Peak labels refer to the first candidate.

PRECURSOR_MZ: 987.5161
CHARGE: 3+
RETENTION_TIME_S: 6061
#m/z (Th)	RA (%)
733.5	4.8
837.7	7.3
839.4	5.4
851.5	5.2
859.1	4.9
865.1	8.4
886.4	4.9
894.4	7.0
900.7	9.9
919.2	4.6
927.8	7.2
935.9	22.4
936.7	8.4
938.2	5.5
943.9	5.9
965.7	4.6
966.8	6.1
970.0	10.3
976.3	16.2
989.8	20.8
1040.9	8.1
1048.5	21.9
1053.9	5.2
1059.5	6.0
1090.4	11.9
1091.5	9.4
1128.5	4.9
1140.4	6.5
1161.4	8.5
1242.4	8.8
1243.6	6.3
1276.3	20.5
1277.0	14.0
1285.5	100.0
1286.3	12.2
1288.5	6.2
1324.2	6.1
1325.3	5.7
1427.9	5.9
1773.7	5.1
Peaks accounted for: y8 (865.1) | y11 +GPA (1090.4) | y12 +A (1161.4) | y18 (1773.7) | b10 (1059.5) | b17++ (900.7) | b18++ +A (935.9) | b21++ +GPA (1048.5) | b23++ +PS (1140.4) | b26++ +STT (1285.5) | b28+++ +PY (943.9) | b8-NH3 (886.4) | b26-H2O++ (1276.3) | y11 isotope (1091.5)
Match: QAIYAAREVGKPALEAMAGPAPSSTTPYI, fairly confident
Modifications: none | Calculated monoisotopic mass: 2959.5113 Da | Precursor mass error: +5.1 ppm | Backbone bonds with an ion: 8 of 28 | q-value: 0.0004 | Organism: Eubacterium maltosivorans | Measured neutral mass: 2959.526 Da

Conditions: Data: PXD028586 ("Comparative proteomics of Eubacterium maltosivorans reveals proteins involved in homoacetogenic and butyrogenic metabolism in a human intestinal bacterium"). The sample was obtained from Eubacterium maltosivorans. Cells harvested at late exponential phase; in-stage-tip preparation with DTT reduction, acrylamide alkylation, on-tip trypsin digestion on C18 membranes; nanoLC-MS/MS on an LTQ-Orbitrap XL. The sample: material: cells; time: late exponential phase. Protein cleavage by trypsin. Fragmentation was carried out by CID. MS2 resolution: low (0.5 m/z tolerance).